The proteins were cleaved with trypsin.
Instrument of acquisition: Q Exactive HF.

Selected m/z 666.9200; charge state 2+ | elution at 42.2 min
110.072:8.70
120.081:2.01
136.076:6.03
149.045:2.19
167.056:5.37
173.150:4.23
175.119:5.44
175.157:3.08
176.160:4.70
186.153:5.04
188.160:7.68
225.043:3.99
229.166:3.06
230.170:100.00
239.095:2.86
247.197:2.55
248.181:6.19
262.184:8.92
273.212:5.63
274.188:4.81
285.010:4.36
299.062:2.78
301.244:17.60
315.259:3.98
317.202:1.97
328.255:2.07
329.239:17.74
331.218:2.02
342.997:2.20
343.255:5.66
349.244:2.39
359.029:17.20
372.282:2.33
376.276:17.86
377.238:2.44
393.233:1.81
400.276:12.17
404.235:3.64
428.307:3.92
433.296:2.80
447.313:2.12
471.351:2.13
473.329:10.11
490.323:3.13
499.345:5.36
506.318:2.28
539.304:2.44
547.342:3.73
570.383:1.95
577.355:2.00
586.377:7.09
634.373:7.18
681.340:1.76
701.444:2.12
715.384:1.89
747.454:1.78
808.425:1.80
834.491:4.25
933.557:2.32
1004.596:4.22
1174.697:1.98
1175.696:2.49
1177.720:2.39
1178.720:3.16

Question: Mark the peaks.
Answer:
230.170,tag ion
301.244,a1
329.239,b1
372.282,a2
376.276,y1
400.276,b2
471.351,a3
490.323,y2
499.345,b3
547.342,y3
586.377,b4
634.373,y4
747.454,y5
834.491,y6
933.557,y7
1004.596,y8

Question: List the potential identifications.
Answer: (tmt)-VAVSISGNK(tmt)
Confidence in the match: secure, 99%

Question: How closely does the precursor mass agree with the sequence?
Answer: Computed m/z 666.9162, giving +5.7 ppm error.

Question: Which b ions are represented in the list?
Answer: b1, b2, b3 and b4.